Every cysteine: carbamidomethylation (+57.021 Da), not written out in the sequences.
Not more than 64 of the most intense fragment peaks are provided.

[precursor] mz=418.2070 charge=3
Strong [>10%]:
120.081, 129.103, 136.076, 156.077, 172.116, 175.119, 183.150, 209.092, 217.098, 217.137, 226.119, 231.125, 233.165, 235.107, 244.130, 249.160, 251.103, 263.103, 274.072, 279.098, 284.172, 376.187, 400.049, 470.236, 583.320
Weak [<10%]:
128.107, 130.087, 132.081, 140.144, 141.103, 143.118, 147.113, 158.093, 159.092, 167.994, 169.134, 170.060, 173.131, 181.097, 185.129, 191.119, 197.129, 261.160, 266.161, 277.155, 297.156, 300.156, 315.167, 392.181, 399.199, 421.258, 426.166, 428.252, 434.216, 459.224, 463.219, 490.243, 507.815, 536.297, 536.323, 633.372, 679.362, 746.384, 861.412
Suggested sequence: MLFDYLADKH (0.99)
Molecular formula: C58H85N13O16S
Precursor mass error: +2.7 ppm
Bonds covered: 7 of 9
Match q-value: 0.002
Protein's organism: Homo sapiens
Neutral mass: 1251.599 Da
Residues the ladder does not order: M1-F3
What each peak is: 120.081 immonium F | 136.076 immonium Y | 156.077 y1 | 185.129 internal-LA | 217.137 a2 | 233.165 internal-LF-CO | 235.107 internal-FD-CO | 244.130 internal-DK | 249.160 internal-YL-CO | 251.103 internal-DY-CO | 261.160 internal-LF | 263.103 internal-FD | 266.161 y2-H2O | 277.155 internal-YL | 279.098 internal-DY | 284.172 y2 | 300.156 internal-LAD | 315.167 internal-ADK | 376.187 internal-LFD | 392.181 internal-DYL | 399.199 y3 | 426.166 internal-FDY | 428.252 internal-LADK | 463.219 internal-DYLA | 470.236 y4 | 583.320 y5 | 746.384 y6 | 861.412 y7

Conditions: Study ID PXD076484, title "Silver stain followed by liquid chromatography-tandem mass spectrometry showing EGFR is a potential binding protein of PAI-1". Biological source: Homo sapiens. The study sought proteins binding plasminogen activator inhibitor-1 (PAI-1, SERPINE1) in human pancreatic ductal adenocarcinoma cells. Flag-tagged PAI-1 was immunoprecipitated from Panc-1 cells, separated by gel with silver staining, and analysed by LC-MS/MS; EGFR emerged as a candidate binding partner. The sample: strain: Panc-1; material: pancreatic ductal adenocarcinoma cells; treatment: pull-down with bait Flag-PAI-1; extract: anti-Flag immunoprecipitate. Protease used: trypsin. Which instrument and fragmentation? Q Exactive Plus and HCD.